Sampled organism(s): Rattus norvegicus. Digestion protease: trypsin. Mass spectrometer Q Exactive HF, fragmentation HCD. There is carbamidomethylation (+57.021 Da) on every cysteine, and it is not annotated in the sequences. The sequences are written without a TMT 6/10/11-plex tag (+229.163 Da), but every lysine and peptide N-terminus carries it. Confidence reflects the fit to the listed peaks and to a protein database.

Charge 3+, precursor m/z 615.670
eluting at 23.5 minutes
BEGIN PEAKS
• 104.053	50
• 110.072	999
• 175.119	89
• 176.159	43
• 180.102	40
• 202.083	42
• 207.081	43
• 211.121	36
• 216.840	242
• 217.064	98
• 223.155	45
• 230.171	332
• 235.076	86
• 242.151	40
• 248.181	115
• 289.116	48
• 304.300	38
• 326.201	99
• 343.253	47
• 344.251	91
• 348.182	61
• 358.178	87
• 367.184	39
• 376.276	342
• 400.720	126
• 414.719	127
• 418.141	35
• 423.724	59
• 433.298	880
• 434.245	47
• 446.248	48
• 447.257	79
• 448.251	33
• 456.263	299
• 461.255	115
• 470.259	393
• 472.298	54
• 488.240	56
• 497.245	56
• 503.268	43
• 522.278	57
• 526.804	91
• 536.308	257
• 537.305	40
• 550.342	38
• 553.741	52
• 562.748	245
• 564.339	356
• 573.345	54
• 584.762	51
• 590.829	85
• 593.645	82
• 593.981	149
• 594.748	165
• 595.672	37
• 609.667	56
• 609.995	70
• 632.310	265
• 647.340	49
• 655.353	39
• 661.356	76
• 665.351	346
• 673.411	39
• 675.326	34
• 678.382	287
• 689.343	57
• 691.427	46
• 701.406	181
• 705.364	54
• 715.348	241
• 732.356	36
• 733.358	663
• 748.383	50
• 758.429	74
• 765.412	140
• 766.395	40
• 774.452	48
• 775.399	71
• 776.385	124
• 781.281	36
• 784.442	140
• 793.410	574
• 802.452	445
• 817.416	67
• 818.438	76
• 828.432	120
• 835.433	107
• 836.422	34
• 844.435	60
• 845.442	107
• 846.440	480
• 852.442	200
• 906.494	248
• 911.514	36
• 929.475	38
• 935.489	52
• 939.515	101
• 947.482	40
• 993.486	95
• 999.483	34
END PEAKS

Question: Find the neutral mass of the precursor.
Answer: 1843.988 Da, i.e. (m/z − 1.00728) × 3.

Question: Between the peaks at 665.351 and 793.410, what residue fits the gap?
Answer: Taking the difference yields 128.059, in agreement with glutamine (Q), residue mass 128.059.

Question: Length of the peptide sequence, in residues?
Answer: Peptide length = 11 residues.

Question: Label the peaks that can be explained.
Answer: 376.276 y1, 536.308 y2, 665.351 y3, 793.410 y4, 906.494 y5, 522.278 y6^2, 343.253 b1, 472.298 b2, 573.345 b3, 701.406 b4, 802.452 b5, 939.515 b6, 470.259 b6^2, 526.804 b7^2, 590.829 b8^2, 655.353 b9^2, 647.340 y3-H2O, 775.399 y4-H2O, 776.385 y4-NH3, 784.442 b5-H2O, 461.255 b6-H2O^2, 673.411 a4, 774.452 a5, 911.514 a6, 609.667 precursor-H2O^3, 609.995 precursor-NH3^3, 418.141 internal QEC, 110.072 imm(H), 230.171 whole tag

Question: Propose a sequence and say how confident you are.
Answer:
1) LETQTHIQECK, probability 99%
Looks chimeric with: SEGETIM[+15.9949]SSNMGK [z=3] - 433.298 y2, 446.248 b2, 503.268 b3, 564.339 y3, 632.310 b4, 678.382 y4, 733.358 b5, 765.412 y5, 846.440 b6, 852.442 y6, 999.483 y7